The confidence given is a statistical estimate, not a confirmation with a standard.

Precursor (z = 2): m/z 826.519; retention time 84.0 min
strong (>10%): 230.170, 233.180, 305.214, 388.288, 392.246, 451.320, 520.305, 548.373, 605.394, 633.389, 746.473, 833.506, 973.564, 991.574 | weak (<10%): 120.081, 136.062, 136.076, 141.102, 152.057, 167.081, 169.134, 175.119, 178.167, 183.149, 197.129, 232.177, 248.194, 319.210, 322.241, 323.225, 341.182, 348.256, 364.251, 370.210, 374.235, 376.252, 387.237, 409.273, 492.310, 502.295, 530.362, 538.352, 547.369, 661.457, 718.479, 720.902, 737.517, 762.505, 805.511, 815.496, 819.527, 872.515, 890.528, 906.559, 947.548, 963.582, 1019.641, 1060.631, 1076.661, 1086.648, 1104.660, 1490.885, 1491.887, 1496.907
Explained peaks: 451.320 [y1 +K[TMTpro]], 548.373 [y2 +P], 661.457 [y3 +L], 762.505 [y4 +T], 819.527 [y5 +G], 906.559 [y6 +S], 1019.641 [y7 +L], 392.246 [b1 +[TMTpro]-S], 520.305 [b2 +Q], 633.389 [b3 +L], 746.473 [b4 +L], 833.506 [b5 +S], 890.528 [b6 +G], 991.574 [b7 +T], 1104.660 [b8 +L], 530.362 [y2-H2O], 502.295 [b2-H2O], 815.496 [b5-H2O], 872.515 [b6-H2O], 973.564 [b7-H2O], 1086.648 [b8-H2O], 364.251 [a1], 492.310 [a2], 605.394 [a3], 718.479 [a4], 805.511 [a5], 963.582 [a7], 1076.661 [a8], 305.214 [whole tag]
Candidate: [TMTpro]-SQLLSGTLPK[TMTpro] [possible, 50%]; or [TMTpro]-SQILSGTLPK[TMTpro] [possible, 50%]
I/L variants: identical fragment masses.
Precursor neutral mass: 1651.023 Da

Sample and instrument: organism=Mus musculus. The sample: run type: fraction series; material: leukemia cells from xenograft; health: CRLF2-rearranged Ph-like B-cell acute lymphoblastic leukemia; treatment: ruxolitinib in vivo; extract: TiO2 phosphopeptide enrichment; mixed channels: ruxolitinib 0, 3, 7, 28, 56 days in two xenograft models; fraction: 15. The proteins had been digested by trypsin. Run on Q Exactive HF, fragmented with HCD.